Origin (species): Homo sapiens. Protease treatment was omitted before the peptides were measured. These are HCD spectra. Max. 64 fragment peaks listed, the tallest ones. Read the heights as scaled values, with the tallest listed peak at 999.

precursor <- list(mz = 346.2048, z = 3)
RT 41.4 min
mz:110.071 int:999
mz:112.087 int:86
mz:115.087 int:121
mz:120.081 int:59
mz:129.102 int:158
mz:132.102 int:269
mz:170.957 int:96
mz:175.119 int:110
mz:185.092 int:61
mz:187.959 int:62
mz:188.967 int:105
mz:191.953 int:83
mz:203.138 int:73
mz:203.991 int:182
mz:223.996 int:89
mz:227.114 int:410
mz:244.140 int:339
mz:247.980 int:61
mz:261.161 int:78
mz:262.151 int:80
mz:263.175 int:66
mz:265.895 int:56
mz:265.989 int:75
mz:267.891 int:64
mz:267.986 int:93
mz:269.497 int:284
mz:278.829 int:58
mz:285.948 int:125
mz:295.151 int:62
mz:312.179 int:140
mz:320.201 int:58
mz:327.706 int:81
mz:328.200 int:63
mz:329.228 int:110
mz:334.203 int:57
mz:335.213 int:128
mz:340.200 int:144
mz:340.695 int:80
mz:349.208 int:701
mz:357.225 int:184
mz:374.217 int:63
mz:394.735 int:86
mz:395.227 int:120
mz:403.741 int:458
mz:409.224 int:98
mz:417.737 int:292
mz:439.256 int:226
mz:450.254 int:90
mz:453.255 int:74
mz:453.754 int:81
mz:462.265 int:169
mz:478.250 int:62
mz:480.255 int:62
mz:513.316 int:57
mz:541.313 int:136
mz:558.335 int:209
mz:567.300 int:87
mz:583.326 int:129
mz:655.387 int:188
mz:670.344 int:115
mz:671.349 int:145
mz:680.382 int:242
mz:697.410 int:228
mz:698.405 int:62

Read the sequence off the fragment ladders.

Neutral mass 1035.593 Da (precursor m/z 346.2048, 3+).

y ions, from the C-terminus, starting at water plus a proton (19.018):
y1 132.102: +113.084 = L/I
y2 203.138: +71.036 = A
y3 340.200: +137.062 = H
y5 583.326: +243.126 = possibly D + K, or R + S (order not shown)
y6 680.382: +97.056 = P
From the last y ion to the whole peptide (MH+): 356.22 = an open gap

b series, reading in from the N-terminus, initial value a proton (1.007):
b2 244.140: +243.133 = possibly D + K, or R + S (order not shown)
b3 357.225: +113.085 = L/I
b5 541.313: +184.088 = possibly P + S (order not shown)
b6 697.410: +156.097 = R
From the final b ion to the full peptide (MH+, water subtracted): 321.18 = an open gap

From b 541.313, y 583.326 and the neutral mass: 87.03 = S

Together the steps give <243.133>LPSRHAL, with each open stretch written as its mass. L is written for L/I.

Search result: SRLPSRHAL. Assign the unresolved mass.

243.133 Da is SR, whose residues add up to 243.133.
Total: 1035.594 Da calculated, 1035.593 Da from the precursor.

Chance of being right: 0.99
Peak assignments:
immonium H	110.071
immonium R-NH3	112.087
y1	132.102
int PS	185.092
y2	203.138
b2-NH3	227.114
b2	244.140
b5-H2O 2+	262.151
a3	329.228
y3	340.200
y6 2+	340.695
b6 2+	349.208
b3	357.225
b7-NH3 2+	409.224
b7 2+	417.737
b8 2+	453.255
b8 2+ isotope	453.754
int PSRH	478.250
a5	513.316
b5	541.313
y5	583.326
y6	680.382
b6	697.410